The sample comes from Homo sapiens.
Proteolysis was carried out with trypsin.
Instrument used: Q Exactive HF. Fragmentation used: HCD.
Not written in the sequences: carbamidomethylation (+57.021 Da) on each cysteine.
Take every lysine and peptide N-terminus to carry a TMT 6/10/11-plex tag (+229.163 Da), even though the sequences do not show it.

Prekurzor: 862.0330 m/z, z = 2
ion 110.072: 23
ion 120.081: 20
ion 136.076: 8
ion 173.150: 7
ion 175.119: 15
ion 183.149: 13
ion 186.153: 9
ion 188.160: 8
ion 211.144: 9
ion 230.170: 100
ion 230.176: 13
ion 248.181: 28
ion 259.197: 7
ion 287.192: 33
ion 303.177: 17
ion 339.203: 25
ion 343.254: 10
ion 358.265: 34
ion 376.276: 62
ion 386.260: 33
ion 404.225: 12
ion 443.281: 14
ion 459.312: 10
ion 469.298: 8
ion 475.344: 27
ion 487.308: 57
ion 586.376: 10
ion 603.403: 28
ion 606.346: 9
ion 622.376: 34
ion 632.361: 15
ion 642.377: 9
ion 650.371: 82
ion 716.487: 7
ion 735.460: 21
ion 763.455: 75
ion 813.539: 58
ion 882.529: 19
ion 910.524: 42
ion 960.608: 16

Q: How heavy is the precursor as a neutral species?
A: That works out to 1722.051 Da: (m/z − 1.00728) × 2.

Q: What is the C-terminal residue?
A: Lysine (K)

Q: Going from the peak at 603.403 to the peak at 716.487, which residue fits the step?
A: The peaks are 113.084 apart, matching leucine or isoleucine (L/I) with residue mass 113.084.

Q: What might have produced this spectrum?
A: {"GVTYLFPIQVK": "99%"}

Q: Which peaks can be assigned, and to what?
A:
120.08  immonium F
136.08  immonium Y
183.15  internal-PI-CO
211.14  internal-PI
230.17  intact tag
259.20  a1
287.19  b1
339.20  internal-PIQ
358.27  a2
376.28  y1
386.26  b2
459.31  a3
469.30  b3-H2O
475.34  y2
487.31  b3
586.38  y3-NH3
603.40  y3
622.38  a4
632.36  b4-H2O
650.37  b4
716.49  y4
735.46  a5
763.46  b5
813.54  y5
882.53  a6
910.52  b6
960.61  y6

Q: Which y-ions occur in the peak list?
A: y1, y2, y3, y4, y5 and y6.

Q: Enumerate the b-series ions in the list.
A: b1, b2, b3, b4, b5 and b6.

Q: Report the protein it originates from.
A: ATP-dependent RNA helicase DDX50 (DDX50, Q9BQ39), residues 156 to 166.